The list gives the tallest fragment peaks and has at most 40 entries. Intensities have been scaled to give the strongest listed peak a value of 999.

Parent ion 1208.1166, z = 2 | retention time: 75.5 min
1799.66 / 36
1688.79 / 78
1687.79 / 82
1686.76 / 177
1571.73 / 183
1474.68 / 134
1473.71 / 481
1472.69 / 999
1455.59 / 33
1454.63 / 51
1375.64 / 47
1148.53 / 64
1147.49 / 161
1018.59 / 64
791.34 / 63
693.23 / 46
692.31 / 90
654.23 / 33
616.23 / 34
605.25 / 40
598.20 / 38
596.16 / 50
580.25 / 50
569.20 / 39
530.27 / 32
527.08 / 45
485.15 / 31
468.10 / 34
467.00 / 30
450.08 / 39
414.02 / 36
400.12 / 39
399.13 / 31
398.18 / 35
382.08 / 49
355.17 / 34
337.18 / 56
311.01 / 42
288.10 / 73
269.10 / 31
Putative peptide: GAASLSEIDVPLDENIVSSTEIR
Posterior probability: 0.99
Lower-ranked matches: none
Formula: C102H171N27O40 | Precursor error: +0.4 ppm | Matched intensity: 75% | Cleavages seen: 11 of 22 | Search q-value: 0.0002 | Residues the ladder does not order: G1-E7, L12-D13, N15-I16, S19-E21, I22-R23
Peaks accounted for: y2 (288.10), y5 (605.25), y6 (692.31), y7 (791.34), y9 (1018.59), y10 (1147.49), y12 (1375.64), y13 (1472.69), y14 (1571.73), y15 (1686.76), b7 (616.23), y13-18 (1454.63), b4-18 (269.10), b5-18 (382.08), b7-18 (598.20), y6 isotope (693.23), y10 isotope (1148.53), y13 isotope (1473.71), y15 isotope (1687.79)

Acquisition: The peptides come from proteins digested with trypsin. MS/MS fragmentation: HCD. Fragment masses are of low resolution, good to about 0.5 m/z.